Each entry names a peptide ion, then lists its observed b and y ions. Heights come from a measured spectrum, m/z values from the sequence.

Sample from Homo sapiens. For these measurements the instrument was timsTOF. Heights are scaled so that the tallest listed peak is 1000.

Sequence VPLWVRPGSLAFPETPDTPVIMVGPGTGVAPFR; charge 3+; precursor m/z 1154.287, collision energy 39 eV
374.211|604(y7^2) 419.240|477(y3) 490.277|490(y4) 651.355|550(y13^2) 662.382|550(b12^2)
747.415|235(y7) 749.416|731(y15^2) 901.489|409(y9) 905.980|503(y18^2) 958.510|262(y10)
1031.044|1000(b19^2) 1057.579|698(y11) 1069.551|853(y21^2) 1137.120|698(b21^2) 1202.640|913(b22^2)
1278.662|242(y25^2) 1280.685|376(b24^2) 1301.703|550(y13) 1323.757|523(b12) 1497.825|295(y15)
1549.853|477(b14)

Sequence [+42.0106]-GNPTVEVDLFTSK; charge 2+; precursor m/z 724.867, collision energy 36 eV
214.082|503(b2) 234.145|283(y2) 311.135|547(b3) 335.193|304(y3) 412.183|239(b4)
482.261|438(y4) 511.251|243(b5) 595.345|286(y5) 640.294|127(b6) 710.372|391(y6)
739.362|188(b7) 809.440|438(y7) 854.389|326(b8) 938.483|1000(y8) 967.473|210(b9)
1037.551|931(y9) 1114.542|159(b10) 1138.599|540(y10) 1235.652|554(y11)

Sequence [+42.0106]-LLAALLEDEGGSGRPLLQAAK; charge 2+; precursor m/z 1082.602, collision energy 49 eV
340.223|822(b3) 411.260|726(b4) 417.246|503(y4) 524.344|663(b5) 637.428|567(b6)
740.466|707(y7) 881.498|306(b8) 1010.540|1000(b9) 1067.562|503(b10) 1097.643|357(y11)
1424.738|446(b14) 1527.776|159(y15)